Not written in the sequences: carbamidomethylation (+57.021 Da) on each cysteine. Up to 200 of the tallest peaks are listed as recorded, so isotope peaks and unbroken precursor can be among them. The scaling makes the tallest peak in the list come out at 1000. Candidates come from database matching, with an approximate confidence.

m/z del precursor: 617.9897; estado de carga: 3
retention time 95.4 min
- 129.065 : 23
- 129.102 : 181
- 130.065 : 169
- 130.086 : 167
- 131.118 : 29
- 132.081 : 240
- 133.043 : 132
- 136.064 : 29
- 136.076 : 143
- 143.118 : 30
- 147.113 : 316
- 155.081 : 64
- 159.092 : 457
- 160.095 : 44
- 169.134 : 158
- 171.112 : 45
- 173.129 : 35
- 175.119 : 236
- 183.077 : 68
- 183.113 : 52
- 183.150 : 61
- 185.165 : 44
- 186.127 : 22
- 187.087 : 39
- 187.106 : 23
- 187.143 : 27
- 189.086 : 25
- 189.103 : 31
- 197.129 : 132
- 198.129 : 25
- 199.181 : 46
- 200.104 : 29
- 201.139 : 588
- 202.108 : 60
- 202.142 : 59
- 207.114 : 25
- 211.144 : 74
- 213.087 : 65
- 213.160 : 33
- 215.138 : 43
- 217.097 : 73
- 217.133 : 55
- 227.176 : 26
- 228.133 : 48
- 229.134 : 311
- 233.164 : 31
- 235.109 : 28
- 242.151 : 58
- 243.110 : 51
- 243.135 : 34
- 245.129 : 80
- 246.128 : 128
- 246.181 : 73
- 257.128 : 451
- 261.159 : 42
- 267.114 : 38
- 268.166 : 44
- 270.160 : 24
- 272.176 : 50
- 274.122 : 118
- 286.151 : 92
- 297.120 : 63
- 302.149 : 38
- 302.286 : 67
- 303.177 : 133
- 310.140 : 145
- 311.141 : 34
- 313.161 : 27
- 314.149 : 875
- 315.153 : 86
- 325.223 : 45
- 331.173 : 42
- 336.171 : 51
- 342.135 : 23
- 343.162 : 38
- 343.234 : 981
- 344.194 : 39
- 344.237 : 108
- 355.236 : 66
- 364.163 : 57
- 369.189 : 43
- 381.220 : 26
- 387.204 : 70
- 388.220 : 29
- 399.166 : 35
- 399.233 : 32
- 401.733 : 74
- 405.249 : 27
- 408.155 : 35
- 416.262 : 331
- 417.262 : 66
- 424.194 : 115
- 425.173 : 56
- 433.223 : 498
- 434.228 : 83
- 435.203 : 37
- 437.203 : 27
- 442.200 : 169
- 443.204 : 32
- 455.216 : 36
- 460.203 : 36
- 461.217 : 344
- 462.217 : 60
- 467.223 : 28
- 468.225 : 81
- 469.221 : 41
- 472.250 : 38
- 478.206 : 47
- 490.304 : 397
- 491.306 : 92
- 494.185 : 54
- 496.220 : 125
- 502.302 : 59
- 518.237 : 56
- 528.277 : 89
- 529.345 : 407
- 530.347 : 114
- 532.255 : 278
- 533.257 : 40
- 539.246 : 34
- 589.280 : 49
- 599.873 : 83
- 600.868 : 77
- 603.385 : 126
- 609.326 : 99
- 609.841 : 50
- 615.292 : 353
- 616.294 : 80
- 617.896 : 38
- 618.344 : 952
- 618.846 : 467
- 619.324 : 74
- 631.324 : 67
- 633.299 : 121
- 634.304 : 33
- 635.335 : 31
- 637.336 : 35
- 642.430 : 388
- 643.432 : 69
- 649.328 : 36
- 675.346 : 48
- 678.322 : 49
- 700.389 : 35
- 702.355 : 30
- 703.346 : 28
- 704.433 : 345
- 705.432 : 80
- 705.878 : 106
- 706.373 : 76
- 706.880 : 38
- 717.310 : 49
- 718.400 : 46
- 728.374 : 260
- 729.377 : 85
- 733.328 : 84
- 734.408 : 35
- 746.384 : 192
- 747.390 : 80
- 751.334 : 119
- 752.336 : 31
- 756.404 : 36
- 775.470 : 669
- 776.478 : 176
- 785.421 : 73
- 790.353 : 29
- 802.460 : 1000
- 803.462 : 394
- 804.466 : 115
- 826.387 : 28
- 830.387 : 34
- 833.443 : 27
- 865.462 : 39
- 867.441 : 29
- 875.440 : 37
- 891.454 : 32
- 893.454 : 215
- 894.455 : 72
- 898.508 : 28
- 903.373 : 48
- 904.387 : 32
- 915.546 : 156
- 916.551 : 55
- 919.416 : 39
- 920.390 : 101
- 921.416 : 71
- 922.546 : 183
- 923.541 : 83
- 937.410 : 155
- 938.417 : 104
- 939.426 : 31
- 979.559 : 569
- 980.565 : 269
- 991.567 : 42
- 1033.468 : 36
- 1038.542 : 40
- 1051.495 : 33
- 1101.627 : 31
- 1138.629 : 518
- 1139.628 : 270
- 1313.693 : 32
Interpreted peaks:
C(cam) immonium	133.043
W immonium	159.092
W immonium isotope	160.095
y1	175.119
b2-NH3	183.077
b2	200.104
a3	286.151
b3-NH3	297.120
y2	303.177
PPD internal	310.140
PPD internal isotope	311.141
b3	314.149
b3 isotope	315.153
LLQ internal	355.236
ICL internal	387.204
PDW internal	399.166
y3-NH3	399.233
y6 2+	401.733
y3	416.262
y3 isotope	417.262
b4-H2O	424.194
b4-NH3	425.173
b4	442.200
b4 isotope	443.204
WIC internal	460.203
PPDW internal	496.220
y4	529.345
y4 isotope	530.347
y5	642.430
y5 isotope	643.432
y11 2+	705.878
y11 2+ isotope	706.373
y11 2+ 2nd isotope	706.880
b7-H2O	733.328
b7	751.334
b7 isotope	752.336
y6	802.460
y6 isotope	803.462
y6 2nd isotope	804.466
y7-NH3	898.508
y7	915.546
y7 isotope	916.551
b8-H2O	919.416
b8-NH3	920.390
b8	937.410
b8 isotope	938.417
b8 2nd isotope	939.426
b9-NH3	1033.468
y8	1101.627
y10	1313.693
Call: QANQPPDWICLLLQR (almost certain, 99%)
Elemental formula: C82H130N24O23S; Intensity explained: 30%; Cleavages seen: 12 of 14; Protein match: Uncharacterized protein (Esi_0161_0022, D7FLT4); Location: 64-78; Protein's organism: Ectocarpus siliculosus; Observed mass: 1850.947 Da; Residues the ladder does not order: Q1-A2, P6-D7

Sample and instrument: Derived from Ectocarpus siliculosus. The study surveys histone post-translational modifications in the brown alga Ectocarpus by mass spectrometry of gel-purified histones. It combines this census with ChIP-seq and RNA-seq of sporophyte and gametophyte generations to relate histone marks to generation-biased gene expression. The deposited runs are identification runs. Sample details: strain: Ec32; material: histones from isolated nuclei; extract: acid-extracted histones, SDS-PAGE gel band, protease digest. The protease used was trypsin. Measured on Q Exactive HF-X (HCD).